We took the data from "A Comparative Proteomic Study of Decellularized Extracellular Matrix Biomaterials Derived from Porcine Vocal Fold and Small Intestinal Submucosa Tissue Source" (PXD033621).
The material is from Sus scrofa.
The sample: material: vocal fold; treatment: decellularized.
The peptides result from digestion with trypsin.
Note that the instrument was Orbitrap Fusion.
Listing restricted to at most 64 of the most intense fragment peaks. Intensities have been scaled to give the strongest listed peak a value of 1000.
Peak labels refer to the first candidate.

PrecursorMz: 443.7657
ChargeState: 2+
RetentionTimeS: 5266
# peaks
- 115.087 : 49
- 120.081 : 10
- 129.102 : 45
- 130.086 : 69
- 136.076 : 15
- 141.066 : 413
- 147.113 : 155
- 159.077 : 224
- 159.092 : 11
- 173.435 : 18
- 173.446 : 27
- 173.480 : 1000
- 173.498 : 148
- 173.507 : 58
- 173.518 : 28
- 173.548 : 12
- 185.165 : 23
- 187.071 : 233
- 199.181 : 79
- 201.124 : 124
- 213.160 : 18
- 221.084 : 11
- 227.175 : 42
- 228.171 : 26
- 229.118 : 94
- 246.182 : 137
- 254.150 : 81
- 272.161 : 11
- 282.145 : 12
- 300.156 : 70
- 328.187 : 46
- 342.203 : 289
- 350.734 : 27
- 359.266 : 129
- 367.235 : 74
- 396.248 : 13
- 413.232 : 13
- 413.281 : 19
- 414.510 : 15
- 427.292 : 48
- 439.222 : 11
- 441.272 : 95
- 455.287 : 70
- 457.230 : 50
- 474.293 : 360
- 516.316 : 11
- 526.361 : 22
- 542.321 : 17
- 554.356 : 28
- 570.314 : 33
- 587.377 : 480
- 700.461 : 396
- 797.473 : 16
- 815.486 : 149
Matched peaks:
- 147.113: y1
- 246.182: y2
- 359.266: y3
- 474.293: y4
- 587.377: y5
- 700.461: y6
- 350.734: y6²⁺
- 815.486: y7
- 187.071: b2
- 300.156: b3
- 129.102: y1-H2O
- 130.086: y1-NH3
- 228.171: y2-H2O
- 797.473: y7-H2O
- 282.145: b3-H2O
- 159.077: a2
- 272.161: a3
- 185.165: internal LV-CO
- 199.181: internal LL-CO
- 201.124: internal DL-CO
- 213.160: internal LV
- 227.175: internal LL
- 229.118: internal DL
- 328.187: internal N[Deamidated]LV
- 342.203: internal DLL
- 441.272: internal LN[Deamidated]LV
- 455.287: internal LLN[Deamidated]L
- 457.230: internal DLLN[Deamidated]
Candidates, best first:
1. ADLLN[Deamidated]LVK 99%
Elemental formula: C40H71N9O13
Calculated mass: 885.5171 Da
Precursor mass error: -0.3 ppm
Matched intensity: 61%
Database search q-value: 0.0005
From protein: BPI fold containing family B member 1 (BPIFB1, A0A4X1T1S8)
Position in protein: 208-215
Neutral mass: 885.517 Da